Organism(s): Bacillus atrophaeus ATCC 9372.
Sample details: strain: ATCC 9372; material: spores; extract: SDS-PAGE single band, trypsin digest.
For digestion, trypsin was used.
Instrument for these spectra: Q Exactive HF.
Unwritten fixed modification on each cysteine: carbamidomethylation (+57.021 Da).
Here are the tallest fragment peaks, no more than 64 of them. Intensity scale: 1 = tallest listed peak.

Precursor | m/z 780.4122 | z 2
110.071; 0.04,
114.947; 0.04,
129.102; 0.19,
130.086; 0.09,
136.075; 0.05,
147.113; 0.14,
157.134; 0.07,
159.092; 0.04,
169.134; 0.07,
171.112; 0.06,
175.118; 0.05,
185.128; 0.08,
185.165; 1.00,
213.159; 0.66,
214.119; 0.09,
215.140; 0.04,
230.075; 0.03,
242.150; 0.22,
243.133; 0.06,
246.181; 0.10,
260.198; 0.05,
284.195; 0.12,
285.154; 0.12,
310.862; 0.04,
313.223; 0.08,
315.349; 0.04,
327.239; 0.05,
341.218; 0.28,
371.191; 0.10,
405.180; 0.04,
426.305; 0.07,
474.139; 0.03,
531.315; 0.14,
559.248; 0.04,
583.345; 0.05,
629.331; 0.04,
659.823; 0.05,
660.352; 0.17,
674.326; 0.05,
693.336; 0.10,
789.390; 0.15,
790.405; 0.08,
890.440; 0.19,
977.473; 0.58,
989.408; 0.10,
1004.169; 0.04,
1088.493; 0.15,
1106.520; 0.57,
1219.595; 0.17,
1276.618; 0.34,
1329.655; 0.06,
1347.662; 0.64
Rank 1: VIAGLESTEEGDIVK (confident, 99%)
Formula: C67H114N16O26; Theoretical neutral mass: 1558.8090 Da; Bond coverage: 11 of 14; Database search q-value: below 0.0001; Source protein: ABC protein involved in RecA-independent precise excision of transposons (BATR1942_01285, A0ABN3Z5H3); Protein positions: 48-62; Taxon: Bacillus atrophaeus
Annotated peaks: 147.113 [y1 +K]; 246.181 [y2 +V]; 531.315 [y5 +GDI]; 660.352 [y6 +E]; 789.390 [y7 +E]; 890.440 [y8 +T]; 977.473 [y9 +S]; 1106.520 [y10 +E]; 1219.595 [y11 +L]; 1276.618 [y12 +G]; 1347.662 [y13 +A]; 674.326 [y13++]; 213.159 [b2 +VI]; 284.195 [b3 +A]; 341.218 [b4 +G]; 583.345 [b6 +LE]; 129.102 [y1-H2O]; 130.086 [y1-NH3]; 1088.493 [y10-H2O]; 1329.655 [y13-H2O]; 185.165 [a2]; 313.223 [a4]; 157.134 [int IA-CO]; 171.112 [int GL]; 185.128 [int IA]; 215.140 [int LE-CO]; 242.150 [int IAG]; 243.133 [int LE]; 371.191 [int AGLE]